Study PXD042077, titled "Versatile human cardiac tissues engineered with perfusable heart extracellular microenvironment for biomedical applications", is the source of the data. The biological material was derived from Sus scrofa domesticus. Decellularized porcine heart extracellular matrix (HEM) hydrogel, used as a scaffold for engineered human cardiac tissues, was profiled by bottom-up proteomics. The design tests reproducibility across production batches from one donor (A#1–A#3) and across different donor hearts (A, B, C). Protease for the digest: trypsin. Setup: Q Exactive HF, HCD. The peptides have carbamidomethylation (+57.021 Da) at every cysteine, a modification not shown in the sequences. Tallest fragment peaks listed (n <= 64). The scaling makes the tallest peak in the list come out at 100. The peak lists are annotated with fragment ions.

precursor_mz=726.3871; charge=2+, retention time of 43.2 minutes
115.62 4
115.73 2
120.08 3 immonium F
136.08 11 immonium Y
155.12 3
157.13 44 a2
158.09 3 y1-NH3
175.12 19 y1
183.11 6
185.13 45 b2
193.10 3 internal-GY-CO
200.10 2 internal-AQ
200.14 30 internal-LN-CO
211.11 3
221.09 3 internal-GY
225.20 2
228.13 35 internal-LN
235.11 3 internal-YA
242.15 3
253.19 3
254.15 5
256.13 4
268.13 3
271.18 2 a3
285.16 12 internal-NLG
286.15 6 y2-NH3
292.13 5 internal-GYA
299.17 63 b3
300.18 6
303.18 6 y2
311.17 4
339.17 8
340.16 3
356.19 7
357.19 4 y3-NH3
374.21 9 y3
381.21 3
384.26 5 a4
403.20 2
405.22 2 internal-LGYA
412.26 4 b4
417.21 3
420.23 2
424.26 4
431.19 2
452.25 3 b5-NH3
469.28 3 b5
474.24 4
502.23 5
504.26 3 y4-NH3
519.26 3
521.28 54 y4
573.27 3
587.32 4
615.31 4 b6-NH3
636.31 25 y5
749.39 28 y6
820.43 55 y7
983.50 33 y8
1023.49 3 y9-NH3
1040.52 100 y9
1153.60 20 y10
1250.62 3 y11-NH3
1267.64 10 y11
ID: ALNLGYALDFAQR
Probability: 0.99
Theoretical neutral mass: 1450.7569 Da
Intensity explained: 87%